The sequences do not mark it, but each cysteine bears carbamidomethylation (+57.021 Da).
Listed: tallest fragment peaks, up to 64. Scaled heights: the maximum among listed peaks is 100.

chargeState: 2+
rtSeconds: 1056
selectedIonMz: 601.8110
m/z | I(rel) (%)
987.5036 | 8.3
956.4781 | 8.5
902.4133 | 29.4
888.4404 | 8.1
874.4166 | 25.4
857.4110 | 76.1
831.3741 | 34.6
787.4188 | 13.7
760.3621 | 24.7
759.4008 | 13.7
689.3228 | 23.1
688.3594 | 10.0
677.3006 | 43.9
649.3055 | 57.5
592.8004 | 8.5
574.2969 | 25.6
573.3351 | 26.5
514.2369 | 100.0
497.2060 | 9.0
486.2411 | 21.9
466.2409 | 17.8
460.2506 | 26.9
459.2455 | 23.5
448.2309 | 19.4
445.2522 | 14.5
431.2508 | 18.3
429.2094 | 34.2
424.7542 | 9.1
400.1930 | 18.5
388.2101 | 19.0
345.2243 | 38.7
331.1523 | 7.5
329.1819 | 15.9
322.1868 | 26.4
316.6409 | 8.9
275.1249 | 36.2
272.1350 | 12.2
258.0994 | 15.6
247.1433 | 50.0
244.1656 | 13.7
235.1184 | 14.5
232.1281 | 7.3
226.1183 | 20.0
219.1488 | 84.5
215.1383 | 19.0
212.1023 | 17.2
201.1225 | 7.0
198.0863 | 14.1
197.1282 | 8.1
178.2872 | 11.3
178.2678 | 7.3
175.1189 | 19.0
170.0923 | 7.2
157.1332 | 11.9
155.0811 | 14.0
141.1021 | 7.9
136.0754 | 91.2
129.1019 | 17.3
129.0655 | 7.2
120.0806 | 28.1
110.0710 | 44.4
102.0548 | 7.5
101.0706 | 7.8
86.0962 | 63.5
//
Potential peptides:
1. FVVPADEAQAR	firm, 99%
Modifications: none
Molecular formula: C53H83N15O17
Theoretical neutral mass: 1201.6091 Da
Precursor mass error: -1.4 ppm
Cleavages seen: 7 of 10
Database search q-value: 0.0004
Protein match: 5'-3' exonuclease PLD3 (PLD3, Q8IV08)
Species: Homo sapiens
Fragment annotation: 175.12 [y1+], 445.25 [y4+], 574.30 [y5+], 689.32 [y6+], 760.36 [y7+], 857.41 [y8+], 429.21 [y8++], 956.48 [y9+], 247.14 [b2+], 219.15 [a2+], 592.80 [p-H2O++], 101.07 [imm. Q], 102.05 [imm. E], 120.08 [imm. F]

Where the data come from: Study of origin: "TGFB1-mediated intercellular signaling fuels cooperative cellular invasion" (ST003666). Taxonomy: Homo sapiens. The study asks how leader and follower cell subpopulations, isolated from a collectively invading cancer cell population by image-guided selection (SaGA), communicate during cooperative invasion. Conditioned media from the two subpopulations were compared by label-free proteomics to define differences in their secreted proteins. Sample details: material: conditioned medium; strain: follower subpopulation. Proteins were proteolysed with trypsin. Acquisition: HCD on Thermo Orbitrap Fusion Lumos Tribrid.